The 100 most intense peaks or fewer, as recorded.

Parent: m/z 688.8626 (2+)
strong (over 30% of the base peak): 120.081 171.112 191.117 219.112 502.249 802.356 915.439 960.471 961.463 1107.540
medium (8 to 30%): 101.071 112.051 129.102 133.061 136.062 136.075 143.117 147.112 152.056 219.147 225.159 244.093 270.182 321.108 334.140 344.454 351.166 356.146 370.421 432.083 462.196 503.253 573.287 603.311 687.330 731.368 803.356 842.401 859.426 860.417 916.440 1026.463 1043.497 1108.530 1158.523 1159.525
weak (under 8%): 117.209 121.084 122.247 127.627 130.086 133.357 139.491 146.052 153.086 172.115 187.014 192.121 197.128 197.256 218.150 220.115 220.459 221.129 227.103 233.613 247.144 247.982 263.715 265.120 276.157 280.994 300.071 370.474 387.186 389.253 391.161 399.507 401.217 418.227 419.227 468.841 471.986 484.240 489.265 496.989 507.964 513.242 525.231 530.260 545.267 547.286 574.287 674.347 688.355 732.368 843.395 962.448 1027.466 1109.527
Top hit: VAVFTQGANAEAAK, probability 99%
Mods: none | Molecular formula: C60H97N17O20 | Theoretical neutral mass: 1375.7096 Da | Error: +0.8 ppm | Share of listed intensity explained: 32% | Bonds covered: 11 of 13 | Protein: Large ribosomal subunit protein uL1 (rplA, P0A7L2) | Protein positions: 75-88 | Observed mass: 1375.711 Da | Stretches of unproven order: V1-A2, E11-A12
Explained peaks: 147.112 -> y1+, 218.150 -> y2+, 418.227 -> y4+, 489.265 -> y5+, 603.311 -> y6+, 674.347 -> y7+, 731.368 -> y8+, 859.426 -> y9+, 960.471 -> y10+, 1107.540 -> y11+, 171.112 -> b2+, 270.182 -> b3+, 129.102 -> y1-H2O+, 130.086 -> y1-NH3+, 842.401 -> y9-NH3+, 545.267 -> y11-H2O++, 143.117 -> a2+, 419.227 -> int AVFT, 101.071 -> Imm-Q, 120.081 -> Imm-F, 121.084 -> Imm-F 13C, 172.115 -> b2+ 13C, 732.368 -> y8+ 13C

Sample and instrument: Conditions of this sample: material: cell-free expression reaction (PURE system); time: 16 h at 37 °C; extract: tryptic digest. The peptides result from digestion with trypsin. The instrument was Q Exactive.